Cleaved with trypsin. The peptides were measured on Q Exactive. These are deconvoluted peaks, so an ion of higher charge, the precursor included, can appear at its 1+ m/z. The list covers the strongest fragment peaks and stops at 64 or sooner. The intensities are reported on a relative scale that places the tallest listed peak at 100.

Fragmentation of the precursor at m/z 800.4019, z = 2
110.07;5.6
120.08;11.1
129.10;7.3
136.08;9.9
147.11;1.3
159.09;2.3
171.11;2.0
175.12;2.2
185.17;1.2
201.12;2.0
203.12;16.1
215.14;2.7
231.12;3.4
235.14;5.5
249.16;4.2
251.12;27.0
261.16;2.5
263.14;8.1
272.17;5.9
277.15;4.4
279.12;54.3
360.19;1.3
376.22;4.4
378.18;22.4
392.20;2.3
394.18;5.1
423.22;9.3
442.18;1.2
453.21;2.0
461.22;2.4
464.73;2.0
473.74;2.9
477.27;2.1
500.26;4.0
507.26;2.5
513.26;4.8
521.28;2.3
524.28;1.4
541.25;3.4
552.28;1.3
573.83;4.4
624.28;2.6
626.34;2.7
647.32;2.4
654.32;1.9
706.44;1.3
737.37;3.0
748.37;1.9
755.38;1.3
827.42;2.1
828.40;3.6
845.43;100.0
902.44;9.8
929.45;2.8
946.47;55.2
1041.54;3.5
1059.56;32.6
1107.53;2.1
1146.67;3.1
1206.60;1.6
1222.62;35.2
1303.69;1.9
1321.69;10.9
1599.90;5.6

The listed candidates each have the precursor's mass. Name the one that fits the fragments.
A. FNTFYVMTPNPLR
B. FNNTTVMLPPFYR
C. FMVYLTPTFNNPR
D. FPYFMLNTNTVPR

FMVYLTPTFNNPR, choice C.

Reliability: 99%
What each peak is: 175.12 is y1+ | 272.17 is y2+ | 500.26 is y4+ | 647.32 is y5+ | 748.37 is y6+ | 845.43 is y7+ | 423.22 is y7++ | 946.47 is y8+ | 473.74 is y8++ | 1059.56 is y9+ | 1222.62 is y10+ | 1321.69 is y11+ | 279.12 is b2+ | 378.18 is b3+ | 541.25 is b4+ | 654.32 is b5+ | 755.38 is b6+ | 827.42 is y7-H2O+ | 828.40 is y7-NH3+ | 929.45 is y8-NH3+ | 464.73 is y8-H2O++ | 1041.54 is y9-H2O+ | 521.28 is y9-H2O++ | 1303.69 is y11-H2O+ | 737.37 is b6-H2O+ | 251.12 is a2+ | 513.26 is a4+ | 626.34 is a5+ | 215.14 is int. LT | 231.12 is int. MV | 235.14 is int. VY-CO | 249.16 is int. YL-CO | 263.14 is int. VY | 277.15 is int. YL | 376.22 is int. VYL | 394.18 is int. MVY | 477.27 is int. VYLT | 507.26 is int. MVYL | 120.08 is immonium F | 136.08 is immonium Y